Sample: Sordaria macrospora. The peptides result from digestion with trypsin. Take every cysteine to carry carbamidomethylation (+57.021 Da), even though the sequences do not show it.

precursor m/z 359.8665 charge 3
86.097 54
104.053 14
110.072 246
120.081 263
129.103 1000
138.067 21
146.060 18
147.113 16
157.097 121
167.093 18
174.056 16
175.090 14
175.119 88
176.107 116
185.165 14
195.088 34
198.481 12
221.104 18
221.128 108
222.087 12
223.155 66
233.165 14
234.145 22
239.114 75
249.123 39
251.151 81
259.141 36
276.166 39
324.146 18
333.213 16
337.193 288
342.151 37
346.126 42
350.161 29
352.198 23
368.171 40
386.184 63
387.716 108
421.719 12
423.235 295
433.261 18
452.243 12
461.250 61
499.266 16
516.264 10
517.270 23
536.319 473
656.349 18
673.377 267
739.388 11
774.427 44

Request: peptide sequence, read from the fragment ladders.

The precursor ion at m/z 359.8665 carries charge 3+, so its neutral mass is 1076.578 Da.

y series | from C-terminus | start H2O + H+ (19.018):
y1 175.119: +156.101 = R
y2 276.166: +101.047 = T
y3 423.235: +147.069 = F
y4 536.319: +113.084 = L/I
y5 673.377: +137.058 = H
y6 774.427: +101.050 = T
Last y ion to MH+: 303.16 = a gap that may be F + R (this step gives no order)

The steps fix [303.16]THLFTR, where a mass stands for residues that they leave open. Each L may be isoleucine.

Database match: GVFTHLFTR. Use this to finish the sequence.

The gap of 303.16 is GVF, calculated 303.158.
The peptide's calculated mass is 1076.577 Da.

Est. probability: 0.99
Marked peaks:
- 86.10: imm L/I
- 110.07: imm H
- 120.08: imm F
- 129.10: a2
- 157.10: b2
- 175.12: y1
- 221.10: TH-H2O internal
- 221.13: FT-CO internal
- 223.16: HL-CO internal
- 239.11: TH internal
- 249.12: FT internal
- 251.15: HL internal
- 259.14: y2-NH3
- 276.17: y2
- 337.19: y5^2
- 352.20: THL internal
- 368.17: FTH-H2O internal
- 386.18: FTH internal
- 387.72: y6^2
- 423.24: y3
- 452.24: b8^2
- 461.25: y7^2
- 499.27: FTHL internal
- 536.32: y4
- 656.35: y5-NH3
- 673.38: y5
- 774.43: y6